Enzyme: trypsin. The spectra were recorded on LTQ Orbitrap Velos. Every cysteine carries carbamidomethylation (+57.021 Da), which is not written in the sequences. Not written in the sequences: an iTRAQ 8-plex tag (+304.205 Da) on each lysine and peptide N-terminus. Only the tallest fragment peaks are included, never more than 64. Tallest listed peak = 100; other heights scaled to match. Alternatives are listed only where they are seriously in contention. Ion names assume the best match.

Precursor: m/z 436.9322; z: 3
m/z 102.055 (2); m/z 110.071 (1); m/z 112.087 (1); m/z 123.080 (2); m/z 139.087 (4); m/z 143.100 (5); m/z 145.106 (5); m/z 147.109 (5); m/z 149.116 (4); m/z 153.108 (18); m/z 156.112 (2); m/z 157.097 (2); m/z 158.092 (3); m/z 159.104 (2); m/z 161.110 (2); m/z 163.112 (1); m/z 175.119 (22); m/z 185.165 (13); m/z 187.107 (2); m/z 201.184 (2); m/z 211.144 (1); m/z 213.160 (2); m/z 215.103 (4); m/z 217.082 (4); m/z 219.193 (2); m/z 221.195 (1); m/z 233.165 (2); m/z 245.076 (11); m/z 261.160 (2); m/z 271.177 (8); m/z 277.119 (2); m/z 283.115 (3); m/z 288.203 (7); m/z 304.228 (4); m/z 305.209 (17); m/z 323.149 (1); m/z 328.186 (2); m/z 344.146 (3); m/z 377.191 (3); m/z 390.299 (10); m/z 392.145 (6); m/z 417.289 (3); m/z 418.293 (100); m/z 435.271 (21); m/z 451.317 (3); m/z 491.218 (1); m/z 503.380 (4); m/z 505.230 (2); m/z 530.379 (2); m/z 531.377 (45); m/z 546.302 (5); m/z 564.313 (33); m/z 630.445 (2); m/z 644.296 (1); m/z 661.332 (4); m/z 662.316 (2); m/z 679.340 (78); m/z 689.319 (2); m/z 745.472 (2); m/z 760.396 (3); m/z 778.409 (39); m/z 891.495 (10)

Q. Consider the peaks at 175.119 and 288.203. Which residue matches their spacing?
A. The residue matching the gap of 113.084 is leucine or isoleucine (L/I), residue mass 113.084.

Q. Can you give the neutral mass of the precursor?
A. A neutral mass of 1307.775 Da follows from (m/z − 1.00728) × 3.

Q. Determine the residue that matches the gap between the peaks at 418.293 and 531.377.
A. Here the gap is 113.084, a match for leucine or isoleucine (L/I) with its residue mass of 113.084.

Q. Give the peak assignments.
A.
175.119 → y1
288.203 → y2
435.271 → y3
564.313 → y4
679.340 → y5
778.409 → y6
891.495 → y7
418.293 → b1
531.377 → b2
630.445 → b3
745.472 → b4
158.092 → y1-NH3
271.177 → y2-NH3
546.302 → y4-H2O
661.332 → y5-H2O
662.316 → y5-NH3
760.396 → y6-H2O
390.299 → a1
503.380 → a2
185.165 → int LV-CO
187.107 → int VD-CO
213.160 → int LV
215.103 → int VD
217.082 → int DE-CO
233.165 → int FL-CO
245.076 → int DE
261.160 → int FL
277.119 → int EF
328.186 → int LVD
344.146 → int VDE
392.145 → int DEF
505.230 → int DEFL
102.055 → imm. E
112.087 → imm. R-NH3

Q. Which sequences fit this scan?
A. ILVDEFLR, confident, 99%